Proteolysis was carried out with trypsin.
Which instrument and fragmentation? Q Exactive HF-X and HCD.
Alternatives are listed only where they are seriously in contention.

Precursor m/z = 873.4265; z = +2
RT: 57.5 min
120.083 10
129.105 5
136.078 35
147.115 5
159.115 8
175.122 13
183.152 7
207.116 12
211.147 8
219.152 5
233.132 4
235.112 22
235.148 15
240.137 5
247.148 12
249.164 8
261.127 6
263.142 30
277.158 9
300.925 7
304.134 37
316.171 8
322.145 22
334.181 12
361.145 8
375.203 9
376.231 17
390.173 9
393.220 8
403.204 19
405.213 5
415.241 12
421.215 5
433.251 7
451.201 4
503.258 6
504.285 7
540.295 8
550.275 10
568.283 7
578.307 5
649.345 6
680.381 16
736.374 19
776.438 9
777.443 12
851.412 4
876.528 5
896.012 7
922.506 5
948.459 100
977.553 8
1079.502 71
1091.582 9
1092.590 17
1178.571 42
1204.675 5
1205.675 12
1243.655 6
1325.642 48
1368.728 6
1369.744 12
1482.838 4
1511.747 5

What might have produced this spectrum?
YASVFVMPDTMSIER (prob. 99%)

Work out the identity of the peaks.
120.083 [immonium F], 136.078 [immonium Y], 175.122 [y1], 207.116 [a2], 219.152 [internal VF-CO], 235.112 [b2], 247.148 [internal VF], 304.134 [b3-H2O], 316.171 [internal SVF-H2O], 322.145 [b3], 334.181 [internal SVF], 393.220 [a4], 403.204 [b4-H2O], 421.215 [b4], 433.251 [internal SVFV], 504.285 [y4], 550.275 [b5-H2O], 568.283 [b5], 649.345 [b6-H2O], 736.374 [y6], 851.412 [y7], 948.459 [y8], 1079.502 [y9], 1178.571 [y10], 1325.642 [y11], 1511.747 [y13]

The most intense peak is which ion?
m/z: 948.459 | Ion: y8 | Description: the last 8 residues (PDTMSIER), charge 1+

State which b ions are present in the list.
b2, b3, b4 and b5.

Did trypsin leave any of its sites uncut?
Missed cleavages: none.